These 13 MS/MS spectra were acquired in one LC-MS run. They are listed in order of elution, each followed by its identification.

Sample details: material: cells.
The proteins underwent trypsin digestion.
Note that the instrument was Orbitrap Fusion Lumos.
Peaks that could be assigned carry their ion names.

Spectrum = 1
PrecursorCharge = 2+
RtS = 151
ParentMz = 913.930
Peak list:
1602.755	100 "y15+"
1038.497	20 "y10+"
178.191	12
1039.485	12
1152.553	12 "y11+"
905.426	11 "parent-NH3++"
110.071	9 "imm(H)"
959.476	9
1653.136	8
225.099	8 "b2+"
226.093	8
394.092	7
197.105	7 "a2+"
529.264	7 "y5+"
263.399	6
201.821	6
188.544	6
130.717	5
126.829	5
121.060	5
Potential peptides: {"HSPPQQNPSSTHGPAER": 0.90}
Molecular formula: C75H115N27O27; Backbone bonds with an ion: 4 of 16; Measured neutral mass: 1825.845 Da; Order taken from the database: H1-S2, P3-Q6, P8-H12, G13-R17

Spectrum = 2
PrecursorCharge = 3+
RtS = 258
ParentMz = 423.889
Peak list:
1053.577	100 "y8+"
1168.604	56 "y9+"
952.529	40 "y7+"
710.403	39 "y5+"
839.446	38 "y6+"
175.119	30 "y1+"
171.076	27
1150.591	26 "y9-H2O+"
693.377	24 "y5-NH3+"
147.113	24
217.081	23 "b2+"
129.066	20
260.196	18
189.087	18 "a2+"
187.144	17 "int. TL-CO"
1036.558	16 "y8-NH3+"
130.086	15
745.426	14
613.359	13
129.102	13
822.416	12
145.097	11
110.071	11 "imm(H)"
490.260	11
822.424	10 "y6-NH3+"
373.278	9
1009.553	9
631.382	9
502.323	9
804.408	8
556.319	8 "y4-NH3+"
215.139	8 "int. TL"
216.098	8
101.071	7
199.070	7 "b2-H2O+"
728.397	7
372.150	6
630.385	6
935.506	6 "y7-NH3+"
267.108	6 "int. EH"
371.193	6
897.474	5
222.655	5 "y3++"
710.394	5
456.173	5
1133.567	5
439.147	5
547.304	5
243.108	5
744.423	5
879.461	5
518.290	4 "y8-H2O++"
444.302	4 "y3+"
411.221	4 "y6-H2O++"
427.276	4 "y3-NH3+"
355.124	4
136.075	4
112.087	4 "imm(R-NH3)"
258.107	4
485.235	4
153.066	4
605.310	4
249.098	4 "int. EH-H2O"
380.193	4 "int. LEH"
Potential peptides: {"TDTLEHELRR": 0.99}
Molecular formula: C52H88N18O19; Backbone bonds with an ion: 7 of 9; Measured neutral mass: 1268.645 Da; Order taken from the database: H6-E7, L8-R9

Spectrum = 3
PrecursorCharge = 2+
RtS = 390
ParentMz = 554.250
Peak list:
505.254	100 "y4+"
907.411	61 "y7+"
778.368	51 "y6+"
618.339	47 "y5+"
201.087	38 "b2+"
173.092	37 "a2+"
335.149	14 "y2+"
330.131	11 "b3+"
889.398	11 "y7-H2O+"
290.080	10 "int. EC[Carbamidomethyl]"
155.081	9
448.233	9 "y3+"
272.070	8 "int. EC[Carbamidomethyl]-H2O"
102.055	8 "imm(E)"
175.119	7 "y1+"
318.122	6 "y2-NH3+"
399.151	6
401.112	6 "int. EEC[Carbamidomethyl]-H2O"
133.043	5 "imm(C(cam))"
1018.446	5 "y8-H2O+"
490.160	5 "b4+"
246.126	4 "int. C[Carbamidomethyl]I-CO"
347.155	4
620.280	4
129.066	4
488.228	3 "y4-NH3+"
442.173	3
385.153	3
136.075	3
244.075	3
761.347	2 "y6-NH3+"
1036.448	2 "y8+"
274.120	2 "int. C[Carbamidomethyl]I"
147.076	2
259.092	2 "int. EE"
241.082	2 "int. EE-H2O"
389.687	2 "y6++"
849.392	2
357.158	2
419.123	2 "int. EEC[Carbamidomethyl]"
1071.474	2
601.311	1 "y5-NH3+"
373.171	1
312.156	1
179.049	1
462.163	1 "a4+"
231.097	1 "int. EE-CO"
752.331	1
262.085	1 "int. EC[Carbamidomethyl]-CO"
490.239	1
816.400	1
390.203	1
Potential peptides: {"AEEC[Carbamidomethyl]IGLC[Carbamidomethyl]R": 0.99}
Molecular formula: C43H74N14O16S2; Backbone bonds with an ion: 8 of 8; Measured neutral mass: 1106.485 Da; Order taken from the database: none

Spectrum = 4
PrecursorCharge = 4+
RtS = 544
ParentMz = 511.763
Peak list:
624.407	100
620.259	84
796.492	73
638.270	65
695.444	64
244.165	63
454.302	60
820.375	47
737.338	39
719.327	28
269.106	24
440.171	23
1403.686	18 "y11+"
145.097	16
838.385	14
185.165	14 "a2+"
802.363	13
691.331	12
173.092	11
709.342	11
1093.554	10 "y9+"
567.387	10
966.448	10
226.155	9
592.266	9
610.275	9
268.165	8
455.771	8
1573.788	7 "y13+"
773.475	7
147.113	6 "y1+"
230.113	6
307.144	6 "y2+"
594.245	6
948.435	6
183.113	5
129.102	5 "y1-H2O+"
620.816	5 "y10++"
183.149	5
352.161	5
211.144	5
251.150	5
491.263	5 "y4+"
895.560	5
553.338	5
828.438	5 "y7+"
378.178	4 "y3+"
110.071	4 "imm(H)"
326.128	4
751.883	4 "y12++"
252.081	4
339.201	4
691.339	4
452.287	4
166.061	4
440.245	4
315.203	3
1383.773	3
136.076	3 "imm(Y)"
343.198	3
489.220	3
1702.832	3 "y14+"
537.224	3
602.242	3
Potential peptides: {"VIEEAVYFHQHSILAC[Carbamidomethyl]K": 0.90}
Molecular formula: C93H142N24O26S; Backbone bonds with an ion: 11 of 16; Measured neutral mass: 2043.023 Da; Order taken from the database: V1-E3, H9-Q10, H11-I13

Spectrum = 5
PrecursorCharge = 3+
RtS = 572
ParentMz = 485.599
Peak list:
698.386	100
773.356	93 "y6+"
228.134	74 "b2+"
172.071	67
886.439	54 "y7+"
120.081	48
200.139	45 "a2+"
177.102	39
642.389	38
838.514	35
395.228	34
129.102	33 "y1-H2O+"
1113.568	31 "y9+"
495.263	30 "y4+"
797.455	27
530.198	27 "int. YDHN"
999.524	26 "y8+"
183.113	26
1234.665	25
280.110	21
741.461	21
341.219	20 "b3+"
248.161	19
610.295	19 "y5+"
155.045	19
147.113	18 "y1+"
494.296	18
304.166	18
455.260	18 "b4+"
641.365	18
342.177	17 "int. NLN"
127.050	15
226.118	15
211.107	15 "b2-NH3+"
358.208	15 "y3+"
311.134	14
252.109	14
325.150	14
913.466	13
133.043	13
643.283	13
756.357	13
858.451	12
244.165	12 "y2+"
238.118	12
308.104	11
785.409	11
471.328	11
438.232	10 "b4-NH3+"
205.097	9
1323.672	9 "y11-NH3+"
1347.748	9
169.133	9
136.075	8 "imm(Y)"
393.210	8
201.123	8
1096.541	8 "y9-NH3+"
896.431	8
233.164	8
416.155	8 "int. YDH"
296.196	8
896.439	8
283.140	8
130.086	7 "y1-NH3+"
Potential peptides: {"INLNLIYDHNPK via the M+1 peak": 0.90}
Molecular formula: C66H104N18O19; Backbone bonds with an ion: 10 of 11; Measured neutral mass: 1453.775 Da (M+1 peak); Order taken from the database: I1-N2

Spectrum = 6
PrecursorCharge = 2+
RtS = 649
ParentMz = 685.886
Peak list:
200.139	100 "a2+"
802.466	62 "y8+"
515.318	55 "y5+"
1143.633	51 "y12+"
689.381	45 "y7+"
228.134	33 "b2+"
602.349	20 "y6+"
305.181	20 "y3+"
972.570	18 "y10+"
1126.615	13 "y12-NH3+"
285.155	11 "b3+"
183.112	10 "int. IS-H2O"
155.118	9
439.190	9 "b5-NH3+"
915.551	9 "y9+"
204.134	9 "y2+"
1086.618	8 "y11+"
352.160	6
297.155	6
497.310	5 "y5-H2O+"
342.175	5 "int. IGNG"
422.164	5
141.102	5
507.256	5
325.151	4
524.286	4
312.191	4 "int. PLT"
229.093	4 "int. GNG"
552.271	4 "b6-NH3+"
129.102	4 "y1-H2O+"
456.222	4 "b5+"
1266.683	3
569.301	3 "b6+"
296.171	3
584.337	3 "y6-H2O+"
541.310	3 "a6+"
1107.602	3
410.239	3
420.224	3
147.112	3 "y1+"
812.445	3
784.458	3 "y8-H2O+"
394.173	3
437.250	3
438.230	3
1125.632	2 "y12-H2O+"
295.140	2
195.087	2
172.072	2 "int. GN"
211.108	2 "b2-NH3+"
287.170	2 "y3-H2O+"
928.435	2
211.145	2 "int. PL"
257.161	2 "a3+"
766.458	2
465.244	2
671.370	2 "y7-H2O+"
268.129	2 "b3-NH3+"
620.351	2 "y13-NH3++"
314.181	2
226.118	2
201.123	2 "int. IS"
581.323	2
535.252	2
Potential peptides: {"NIGNGIISSPLTGK": 0.99}
Molecular formula: C59H103N17O20; Backbone bonds with an ion: 11 of 13; Measured neutral mass: 1369.757 Da; Order taken from the database: N1-I2, P10-L11

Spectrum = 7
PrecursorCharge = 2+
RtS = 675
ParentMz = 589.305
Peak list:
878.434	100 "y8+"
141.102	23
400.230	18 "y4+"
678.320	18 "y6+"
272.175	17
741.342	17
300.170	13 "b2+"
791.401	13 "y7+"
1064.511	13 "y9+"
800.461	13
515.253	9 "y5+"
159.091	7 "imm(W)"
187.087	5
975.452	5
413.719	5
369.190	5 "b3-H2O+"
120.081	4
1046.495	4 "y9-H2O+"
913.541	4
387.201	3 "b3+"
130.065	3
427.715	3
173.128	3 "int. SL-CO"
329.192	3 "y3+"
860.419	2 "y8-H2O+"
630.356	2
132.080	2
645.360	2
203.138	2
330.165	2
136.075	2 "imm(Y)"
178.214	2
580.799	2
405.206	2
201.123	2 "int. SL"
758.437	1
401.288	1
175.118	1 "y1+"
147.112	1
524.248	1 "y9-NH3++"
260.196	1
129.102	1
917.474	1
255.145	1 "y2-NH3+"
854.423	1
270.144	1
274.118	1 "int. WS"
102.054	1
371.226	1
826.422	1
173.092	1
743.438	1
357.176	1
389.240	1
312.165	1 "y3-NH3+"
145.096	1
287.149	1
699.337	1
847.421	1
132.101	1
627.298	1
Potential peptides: {"IWSLYDAGPR": 0.99}
Molecular formula: C55H80N14O15; Backbone bonds with an ion: 8 of 9; Measured neutral mass: 1176.595 Da; Order taken from the database: G8-P9

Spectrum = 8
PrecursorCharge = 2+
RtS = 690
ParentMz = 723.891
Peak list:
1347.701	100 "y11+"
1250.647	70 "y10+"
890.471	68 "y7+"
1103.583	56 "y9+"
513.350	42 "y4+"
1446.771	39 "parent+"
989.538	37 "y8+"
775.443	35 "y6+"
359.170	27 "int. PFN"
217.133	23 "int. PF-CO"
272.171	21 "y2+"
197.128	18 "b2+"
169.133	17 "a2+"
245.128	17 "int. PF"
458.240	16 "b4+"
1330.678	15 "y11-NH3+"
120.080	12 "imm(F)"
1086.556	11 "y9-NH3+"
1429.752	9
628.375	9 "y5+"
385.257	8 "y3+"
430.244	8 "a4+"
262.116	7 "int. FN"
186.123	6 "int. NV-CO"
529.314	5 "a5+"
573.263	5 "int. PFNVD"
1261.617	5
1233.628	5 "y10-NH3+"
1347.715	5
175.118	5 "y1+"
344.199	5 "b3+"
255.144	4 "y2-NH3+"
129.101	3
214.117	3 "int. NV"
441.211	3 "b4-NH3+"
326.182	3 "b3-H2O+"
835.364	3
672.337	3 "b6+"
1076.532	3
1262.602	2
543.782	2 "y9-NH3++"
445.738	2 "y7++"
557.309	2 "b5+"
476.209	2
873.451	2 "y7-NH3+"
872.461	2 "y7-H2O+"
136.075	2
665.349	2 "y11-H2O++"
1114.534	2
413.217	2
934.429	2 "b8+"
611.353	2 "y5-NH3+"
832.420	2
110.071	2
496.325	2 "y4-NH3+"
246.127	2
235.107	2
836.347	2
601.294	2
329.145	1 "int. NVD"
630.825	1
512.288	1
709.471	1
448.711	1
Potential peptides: {"VPFNVDFDKLPR": 0.99}
Molecular formula: C68H103N17O18; Backbone bonds with an ion: 11 of 11; Measured neutral mass: 1445.767 Da; Order taken from the database: none

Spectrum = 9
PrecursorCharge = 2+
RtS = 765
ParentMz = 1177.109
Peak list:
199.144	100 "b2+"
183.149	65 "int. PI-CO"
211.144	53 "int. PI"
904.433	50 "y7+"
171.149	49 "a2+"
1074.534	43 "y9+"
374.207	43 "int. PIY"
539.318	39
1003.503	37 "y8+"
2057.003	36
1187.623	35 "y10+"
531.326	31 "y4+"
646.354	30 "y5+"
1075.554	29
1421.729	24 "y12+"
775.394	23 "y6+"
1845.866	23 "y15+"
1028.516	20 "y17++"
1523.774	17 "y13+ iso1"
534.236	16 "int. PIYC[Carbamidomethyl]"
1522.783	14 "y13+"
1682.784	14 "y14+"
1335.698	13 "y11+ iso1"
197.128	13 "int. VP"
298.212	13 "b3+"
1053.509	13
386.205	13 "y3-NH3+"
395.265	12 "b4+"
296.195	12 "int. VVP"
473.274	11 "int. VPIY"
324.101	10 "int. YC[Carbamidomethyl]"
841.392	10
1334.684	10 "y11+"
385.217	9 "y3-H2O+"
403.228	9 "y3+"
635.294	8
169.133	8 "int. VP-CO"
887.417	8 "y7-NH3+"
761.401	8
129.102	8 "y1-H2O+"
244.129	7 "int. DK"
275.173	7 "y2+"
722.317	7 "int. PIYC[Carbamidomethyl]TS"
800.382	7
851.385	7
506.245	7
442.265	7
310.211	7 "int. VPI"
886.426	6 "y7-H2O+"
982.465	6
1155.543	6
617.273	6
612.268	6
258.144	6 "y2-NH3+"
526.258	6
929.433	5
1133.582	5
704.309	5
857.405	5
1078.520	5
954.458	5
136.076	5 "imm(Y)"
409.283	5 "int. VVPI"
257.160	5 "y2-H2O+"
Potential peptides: {"VVVPIYC[Carbamidomethyl]TSFLAVEEDKQQK": 0.99}
Molecular formula: C106H169N25O33S; Backbone bonds with an ion: 17 of 19; Measured neutral mass: 2352.203 Da; Order taken from the database: Q19-K20

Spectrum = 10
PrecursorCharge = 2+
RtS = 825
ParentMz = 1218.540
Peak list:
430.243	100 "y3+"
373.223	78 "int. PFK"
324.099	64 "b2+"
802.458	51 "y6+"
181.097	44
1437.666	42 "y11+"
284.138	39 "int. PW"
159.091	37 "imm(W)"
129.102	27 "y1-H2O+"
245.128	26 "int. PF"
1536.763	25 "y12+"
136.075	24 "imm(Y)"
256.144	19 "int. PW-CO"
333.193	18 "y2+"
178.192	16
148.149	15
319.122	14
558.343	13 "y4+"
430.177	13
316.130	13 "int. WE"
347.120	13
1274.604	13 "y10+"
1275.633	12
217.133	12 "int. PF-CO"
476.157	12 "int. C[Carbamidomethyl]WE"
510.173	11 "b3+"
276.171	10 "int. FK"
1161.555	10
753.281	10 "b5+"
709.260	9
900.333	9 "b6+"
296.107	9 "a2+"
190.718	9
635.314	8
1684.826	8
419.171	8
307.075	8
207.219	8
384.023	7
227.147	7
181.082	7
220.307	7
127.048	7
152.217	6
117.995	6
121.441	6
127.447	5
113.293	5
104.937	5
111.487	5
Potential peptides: {"YC[Carbamidomethyl]WENFVYNDNEPFKPWK": 0.99}
Molecular formula: C116H150N26O31S; Backbone bonds with an ion: 10 of 17; Measured neutral mass: 2435.065 Da; Order taken from the database: Y1-C2, E4-N5, N9-E12, P13-F14, W17-K18

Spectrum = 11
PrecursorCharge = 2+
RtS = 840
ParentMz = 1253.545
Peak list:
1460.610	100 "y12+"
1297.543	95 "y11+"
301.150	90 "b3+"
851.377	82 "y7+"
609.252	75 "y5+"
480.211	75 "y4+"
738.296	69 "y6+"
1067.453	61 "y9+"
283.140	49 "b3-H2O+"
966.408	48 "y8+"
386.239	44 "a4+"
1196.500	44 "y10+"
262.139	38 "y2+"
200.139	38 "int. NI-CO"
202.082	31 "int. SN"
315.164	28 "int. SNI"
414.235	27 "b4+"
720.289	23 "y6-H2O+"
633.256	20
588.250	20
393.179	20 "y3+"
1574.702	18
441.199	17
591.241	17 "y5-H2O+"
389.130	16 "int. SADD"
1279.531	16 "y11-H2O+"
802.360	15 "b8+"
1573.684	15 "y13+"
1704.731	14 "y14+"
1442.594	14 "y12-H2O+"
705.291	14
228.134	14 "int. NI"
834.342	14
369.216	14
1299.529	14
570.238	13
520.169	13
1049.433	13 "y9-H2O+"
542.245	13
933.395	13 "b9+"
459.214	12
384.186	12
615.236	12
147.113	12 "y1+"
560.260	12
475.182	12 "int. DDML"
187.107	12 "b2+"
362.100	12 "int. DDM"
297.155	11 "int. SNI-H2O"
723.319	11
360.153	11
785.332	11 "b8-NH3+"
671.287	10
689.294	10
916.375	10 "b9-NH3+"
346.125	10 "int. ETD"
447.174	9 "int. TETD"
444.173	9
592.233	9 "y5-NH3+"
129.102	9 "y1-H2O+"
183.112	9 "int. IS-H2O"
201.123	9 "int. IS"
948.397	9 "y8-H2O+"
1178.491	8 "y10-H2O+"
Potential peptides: {"VSNISADDMLYTETDLEESMDK": 0.99}
Molecular formula: C103H164N24O44S2; Backbone bonds with an ion: 17 of 21; Measured neutral mass: 2505.075 Da; Order taken from the database: V1-S2, S5-D8

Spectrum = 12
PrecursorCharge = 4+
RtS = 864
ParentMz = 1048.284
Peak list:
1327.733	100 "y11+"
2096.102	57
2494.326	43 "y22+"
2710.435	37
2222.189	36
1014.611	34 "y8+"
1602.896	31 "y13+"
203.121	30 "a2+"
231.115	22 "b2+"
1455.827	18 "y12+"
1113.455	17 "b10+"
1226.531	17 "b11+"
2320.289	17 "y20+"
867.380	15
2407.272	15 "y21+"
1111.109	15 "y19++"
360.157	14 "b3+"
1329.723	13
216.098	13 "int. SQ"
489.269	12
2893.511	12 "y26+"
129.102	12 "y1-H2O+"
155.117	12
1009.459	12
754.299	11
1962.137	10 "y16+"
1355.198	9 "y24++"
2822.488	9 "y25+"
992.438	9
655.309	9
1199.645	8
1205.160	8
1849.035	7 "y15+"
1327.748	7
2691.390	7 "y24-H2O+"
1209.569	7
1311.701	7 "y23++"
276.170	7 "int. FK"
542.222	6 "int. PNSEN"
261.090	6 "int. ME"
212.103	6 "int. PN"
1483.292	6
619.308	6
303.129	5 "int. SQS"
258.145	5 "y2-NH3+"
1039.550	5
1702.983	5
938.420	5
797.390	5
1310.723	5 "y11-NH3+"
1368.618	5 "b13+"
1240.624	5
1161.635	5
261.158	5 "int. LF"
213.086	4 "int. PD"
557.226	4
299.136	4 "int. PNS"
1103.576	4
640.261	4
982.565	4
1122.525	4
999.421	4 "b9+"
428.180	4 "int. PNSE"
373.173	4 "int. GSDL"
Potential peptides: {"VMEPDPNSENIAAISQSSVGSDLFVFKPSEPRPLYIQK": 0.99}
Molecular formula: C187H293N47O60S; Backbone bonds with an ion: 19 of 37; Measured neutral mass: 4189.107 Da; Order taken from the database: V1-M2, P4-E9, G20-D22, F24-V25, P28-E30, P31-K38

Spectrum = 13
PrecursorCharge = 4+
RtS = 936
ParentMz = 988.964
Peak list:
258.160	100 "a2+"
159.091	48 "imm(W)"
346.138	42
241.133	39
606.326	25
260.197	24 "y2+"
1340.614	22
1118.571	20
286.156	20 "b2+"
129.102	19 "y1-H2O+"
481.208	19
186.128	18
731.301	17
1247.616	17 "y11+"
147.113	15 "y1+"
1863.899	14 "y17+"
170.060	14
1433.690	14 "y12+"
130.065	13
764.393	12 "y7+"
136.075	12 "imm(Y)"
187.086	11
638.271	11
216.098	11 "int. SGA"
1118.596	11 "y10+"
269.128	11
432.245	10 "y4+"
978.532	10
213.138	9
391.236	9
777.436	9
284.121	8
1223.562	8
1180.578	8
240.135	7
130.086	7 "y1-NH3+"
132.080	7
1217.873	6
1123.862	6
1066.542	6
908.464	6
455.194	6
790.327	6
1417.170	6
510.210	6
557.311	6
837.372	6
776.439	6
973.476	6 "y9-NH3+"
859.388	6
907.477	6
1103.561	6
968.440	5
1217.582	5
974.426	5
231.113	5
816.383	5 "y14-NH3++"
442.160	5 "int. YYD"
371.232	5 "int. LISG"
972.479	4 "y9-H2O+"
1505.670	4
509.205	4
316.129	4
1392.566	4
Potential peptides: {"WVEGITSEGYHYYYDLISGASQWEKPEGFQGDLK": 0.90}
Molecular formula: C183H254N42O57; Backbone bonds with an ion: 9 of 33; Measured neutral mass: 3951.827 Da; Order taken from the database: W1-V2, E3-I17, S18-Q22, K25-E27, G28-Q30, G31-D32